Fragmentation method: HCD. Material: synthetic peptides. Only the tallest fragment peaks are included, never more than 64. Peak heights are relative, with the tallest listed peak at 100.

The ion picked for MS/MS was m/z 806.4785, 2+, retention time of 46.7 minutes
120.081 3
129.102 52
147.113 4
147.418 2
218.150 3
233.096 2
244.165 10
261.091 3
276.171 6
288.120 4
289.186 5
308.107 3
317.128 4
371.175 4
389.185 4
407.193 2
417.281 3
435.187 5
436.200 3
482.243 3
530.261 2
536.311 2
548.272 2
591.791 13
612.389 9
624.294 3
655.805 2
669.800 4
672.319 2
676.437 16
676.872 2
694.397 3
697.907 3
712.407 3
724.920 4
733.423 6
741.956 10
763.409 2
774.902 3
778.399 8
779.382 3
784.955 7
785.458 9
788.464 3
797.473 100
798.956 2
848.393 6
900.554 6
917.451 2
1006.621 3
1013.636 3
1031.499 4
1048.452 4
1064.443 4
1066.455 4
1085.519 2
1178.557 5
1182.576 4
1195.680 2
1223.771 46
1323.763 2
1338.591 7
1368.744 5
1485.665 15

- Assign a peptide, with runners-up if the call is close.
  EMKPLLEQLLKAAK
Conf.: confident

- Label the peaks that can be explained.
  129.10 is y1-18, 147.11 is y1, 218.15 is y2, 233.10 is a2, 261.09 is b2, 289.19 is y3, 371.18 is b3-18, 389.19 is b3, 417.28 is y4, 612.39 is y11^2, 676.44 is y12^2, 694.40 is b6-18, 697.91 is b12^2, 712.41 is b6, 733.42 is b13^2, 741.96 is y13^2, 797.47 is parent-18^2, 900.55 is y8, 1013.64 is y9, 1195.68 is b10, 1223.77 is y11, 1323.76 is b11